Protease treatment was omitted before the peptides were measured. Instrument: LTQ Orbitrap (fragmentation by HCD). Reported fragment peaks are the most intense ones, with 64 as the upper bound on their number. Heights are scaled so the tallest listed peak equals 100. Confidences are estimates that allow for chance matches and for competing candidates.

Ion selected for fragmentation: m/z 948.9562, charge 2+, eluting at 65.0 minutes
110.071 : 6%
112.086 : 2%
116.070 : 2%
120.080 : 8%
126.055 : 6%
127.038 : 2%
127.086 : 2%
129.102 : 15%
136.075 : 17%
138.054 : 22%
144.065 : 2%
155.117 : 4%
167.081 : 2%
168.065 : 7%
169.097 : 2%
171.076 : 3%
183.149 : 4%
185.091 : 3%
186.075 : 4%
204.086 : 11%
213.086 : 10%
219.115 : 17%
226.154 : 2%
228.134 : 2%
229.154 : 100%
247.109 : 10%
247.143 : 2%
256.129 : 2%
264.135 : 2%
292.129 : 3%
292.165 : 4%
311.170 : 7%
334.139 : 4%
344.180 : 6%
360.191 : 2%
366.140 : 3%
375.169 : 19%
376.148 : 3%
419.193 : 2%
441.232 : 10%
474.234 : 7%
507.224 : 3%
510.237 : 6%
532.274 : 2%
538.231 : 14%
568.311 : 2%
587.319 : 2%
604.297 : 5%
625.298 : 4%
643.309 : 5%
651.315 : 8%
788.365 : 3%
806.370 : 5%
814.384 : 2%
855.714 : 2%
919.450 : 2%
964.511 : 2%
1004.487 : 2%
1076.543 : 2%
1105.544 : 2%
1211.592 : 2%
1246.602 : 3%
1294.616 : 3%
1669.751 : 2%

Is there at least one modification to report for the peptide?
Yes. Modification list: oxidation on M1.

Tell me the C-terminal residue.
That is leucine or isoleucine (L/I).

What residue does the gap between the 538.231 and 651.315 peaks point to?
A gap of 113.084 fits leucine or isoleucine (L/I), residue mass 113.084.

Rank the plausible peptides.
M[+15.9949]VQYIYKYTSYPDPI
Probability: 99%

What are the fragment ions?
229.154 is y2, 344.180 is y3, 441.232 is y4, 604.297 is y5, 1246.602 is y10, 247.109 is b2, 375.169 is b3, 538.231 is b4, 651.315 is b5, 814.384 is b6, 1105.544 is b8, 311.170 is b3-64, 474.234 is b4-64, 587.319 is b5-64, 219.115 is a2, 510.237 is a4, 185.091 is int PD-28, 213.086 is int PD, 228.134 is int VQ, 264.135 is int QY-28, 292.129 is int QY, 292.165 is int YK, 376.148 is int YPD, 568.311 is int YIYK, 136.075 is Y immonium